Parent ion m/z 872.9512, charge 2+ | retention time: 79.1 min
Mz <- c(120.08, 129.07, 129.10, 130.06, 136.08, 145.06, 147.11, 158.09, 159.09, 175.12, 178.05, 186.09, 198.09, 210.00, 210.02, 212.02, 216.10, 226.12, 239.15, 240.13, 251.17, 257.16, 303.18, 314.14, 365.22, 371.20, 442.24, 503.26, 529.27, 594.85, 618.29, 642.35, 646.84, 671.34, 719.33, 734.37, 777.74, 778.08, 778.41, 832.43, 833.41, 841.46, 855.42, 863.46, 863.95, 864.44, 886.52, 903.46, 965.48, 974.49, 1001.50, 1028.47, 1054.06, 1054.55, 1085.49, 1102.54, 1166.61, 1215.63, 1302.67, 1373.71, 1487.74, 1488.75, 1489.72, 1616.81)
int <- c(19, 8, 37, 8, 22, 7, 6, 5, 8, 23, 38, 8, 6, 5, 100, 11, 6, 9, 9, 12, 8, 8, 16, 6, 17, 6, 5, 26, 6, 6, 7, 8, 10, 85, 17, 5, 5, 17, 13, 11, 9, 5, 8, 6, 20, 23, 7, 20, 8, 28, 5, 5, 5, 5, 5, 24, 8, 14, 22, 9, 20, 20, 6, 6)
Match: KQNASLQAAITDAEQR via the M+1 peak (90%)
PTMs: none
Formula: C71H122N24O27
Bond coverage: 12 of 15
Order taken from the database: K1-Q2, A9-I10, A13-E14
Peak annotations:
- y9, 974.49
- y4, 503.26
- y10, 1102.54
- y1, 175.12
- y12, 1302.67
- y14 isotope, 1488.75
- y8, 903.46
- y14, 1487.74
- precursor-NH3^2, 863.95
- y6, 719.33
- y2, 303.18
- y11, 1215.63
- b2-NH3, 240.13
- y13, 1373.71
- b2-H2O, 239.15
- b2, 257.16
- b6, 642.35
- y5, 618.29
- internal QNA, 314.14
- precursor-H2O^2, 863.46
- b3, 371.20
- b5, 529.27
- b8, 841.46
- b4, 442.24
- y1-NH3, 158.09

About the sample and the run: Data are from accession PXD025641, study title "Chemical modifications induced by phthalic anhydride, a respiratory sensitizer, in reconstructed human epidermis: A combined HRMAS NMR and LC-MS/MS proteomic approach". This one is from Homo sapiens. Recorded for this sample: material: reconstructed human epidermis. Cleaved with trypsin. Spectrometer: Q Exactive HF.